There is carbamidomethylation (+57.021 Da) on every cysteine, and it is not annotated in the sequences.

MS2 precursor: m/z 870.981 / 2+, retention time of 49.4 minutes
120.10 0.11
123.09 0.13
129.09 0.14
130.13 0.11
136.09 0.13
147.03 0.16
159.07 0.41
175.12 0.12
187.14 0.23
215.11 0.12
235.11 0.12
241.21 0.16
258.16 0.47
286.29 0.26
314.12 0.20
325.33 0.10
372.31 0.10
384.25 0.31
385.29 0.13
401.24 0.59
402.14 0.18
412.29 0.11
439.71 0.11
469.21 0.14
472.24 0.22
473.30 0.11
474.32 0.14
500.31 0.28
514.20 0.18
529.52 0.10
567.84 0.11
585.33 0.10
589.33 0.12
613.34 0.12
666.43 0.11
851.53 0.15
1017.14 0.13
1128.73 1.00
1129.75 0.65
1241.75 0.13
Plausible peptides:
* WVDVIPNSIQDTLLK [0.99]
Mods: none; Chemical formula: C80H129N19O24; Monoisotopic mass: 1739.9458 Da; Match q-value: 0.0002; Protein match: Aspartate-semialdehyde dehydrogenase (asd, P57523); Location: 303-317; Measured neutral mass: 1739.947 Da; Residues the ladder does not order: W1-V2, P6-Q10, T12-L14
Fragment annotation: 129.09 -> y1-H2O+ | 147.03 -> y1+ | 258.16 -> a2+ | 286.29 -> b2+ | 401.24 -> b3+ | 402.14 -> b3+ 13C | 472.24 -> a4+ | 474.32 -> y4+ | 500.31 -> b4+ | 585.33 -> a5+ | 589.33 -> y5+ | 613.34 -> b5+ | 1128.73 -> y10+ | 1129.75 -> y10+ 13C | 1241.75 -> y11+

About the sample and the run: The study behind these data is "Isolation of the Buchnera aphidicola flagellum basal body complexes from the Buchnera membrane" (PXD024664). The sample analysed here came from Buchnera aphidicola str. APS (Acyrthosiphon pisum). Sample details: strain: APS (symbiont of Acyrthosiphon pisum); material: Buchnera cells isolated from pea aphids; host: Acyrthosiphon pisum line LSR1, 4th instar. The protease used was trypsin. These spectra were measured on Orbitrap Fusion. Fragments were measured at unit resolution, so match them within 0.5 m/z.